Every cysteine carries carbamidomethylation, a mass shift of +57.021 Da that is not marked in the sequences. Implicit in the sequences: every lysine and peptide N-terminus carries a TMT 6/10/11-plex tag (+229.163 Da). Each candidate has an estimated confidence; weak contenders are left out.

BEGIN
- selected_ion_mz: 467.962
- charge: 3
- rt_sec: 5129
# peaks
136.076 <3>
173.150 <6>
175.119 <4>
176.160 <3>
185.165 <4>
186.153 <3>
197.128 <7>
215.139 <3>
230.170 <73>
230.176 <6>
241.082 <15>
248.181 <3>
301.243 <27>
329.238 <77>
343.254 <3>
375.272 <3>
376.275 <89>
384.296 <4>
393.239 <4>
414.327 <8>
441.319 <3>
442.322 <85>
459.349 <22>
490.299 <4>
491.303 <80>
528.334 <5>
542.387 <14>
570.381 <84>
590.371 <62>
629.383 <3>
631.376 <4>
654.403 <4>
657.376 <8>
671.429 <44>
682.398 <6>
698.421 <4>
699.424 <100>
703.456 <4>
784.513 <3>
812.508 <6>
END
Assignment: VIQEIVDK (confidence 99%)
Share of listed intensity explained: 86%
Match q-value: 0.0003
Matched peaks: 376.275 = y1 | 491.303 = y2 | 590.371 = y3 | 703.456 = y4 | 329.238 = b1 | 442.322 = b2 | 570.381 = b3 | 699.424 = b4 | 812.508 = b5 | 682.398 = b4-NH3 | 301.243 = a1 | 414.327 = a2 | 542.387 = a3 | 671.429 = a4 | 784.513 = a5 | 230.170 = cleaved tag

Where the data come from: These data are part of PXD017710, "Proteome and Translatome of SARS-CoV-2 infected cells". The sample material stems from Homo sapiens. Protease used: trypsin. Data were collected with HCD fragmentation on Q Exactive HF.